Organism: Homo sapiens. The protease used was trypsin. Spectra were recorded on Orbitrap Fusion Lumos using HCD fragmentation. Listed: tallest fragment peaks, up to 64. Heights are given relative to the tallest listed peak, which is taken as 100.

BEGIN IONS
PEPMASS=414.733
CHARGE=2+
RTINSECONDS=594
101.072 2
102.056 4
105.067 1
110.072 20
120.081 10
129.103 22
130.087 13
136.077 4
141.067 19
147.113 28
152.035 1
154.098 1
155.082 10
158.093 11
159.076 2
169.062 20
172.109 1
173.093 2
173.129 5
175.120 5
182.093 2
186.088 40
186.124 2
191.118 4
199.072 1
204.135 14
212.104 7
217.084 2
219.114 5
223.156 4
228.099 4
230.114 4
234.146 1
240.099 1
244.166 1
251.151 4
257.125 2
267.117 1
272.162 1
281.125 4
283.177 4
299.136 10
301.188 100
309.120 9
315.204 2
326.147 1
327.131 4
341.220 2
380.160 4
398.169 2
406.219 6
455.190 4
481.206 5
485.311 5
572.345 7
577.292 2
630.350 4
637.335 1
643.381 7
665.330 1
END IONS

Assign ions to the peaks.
{"147.113": "y1", "204.135": "y2", "301.188": "y3", "485.311": "y5", "572.345": "y6", "643.381": "y7", "186.088": "b2", "257.125": "b3", "129.103": "y1-H2O", "130.087": "y1-NH3", "186.124": "y2-H2O", "283.177": "y3-H2O", "169.062": "b2-NH3", "240.099": "b3-NH3", "326.147": "b4-H2O", "327.131": "b4-NH3", "398.169": "b5-NH3", "665.330": "b8-NH3", "158.093": "a2", "406.219": "p-NH3^2", "141.067": "AS-H2O internal", "155.082": "PG internal", "159.076": "AS internal", "212.104": "ASA-H2O internal", "230.114": "ASA internal", "272.162": "SAI internal"}

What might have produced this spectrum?
1. ANASAIPGK	0.99

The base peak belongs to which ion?
Ion y3 is the peak at m/z 301.188: the last 3 residues (PGK), charge 1+.

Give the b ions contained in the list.
b2 and b3.

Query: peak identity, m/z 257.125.
The peak at m/z 257.125 belongs to b3, i.e. the first 3 residues (ANA), charge 1+.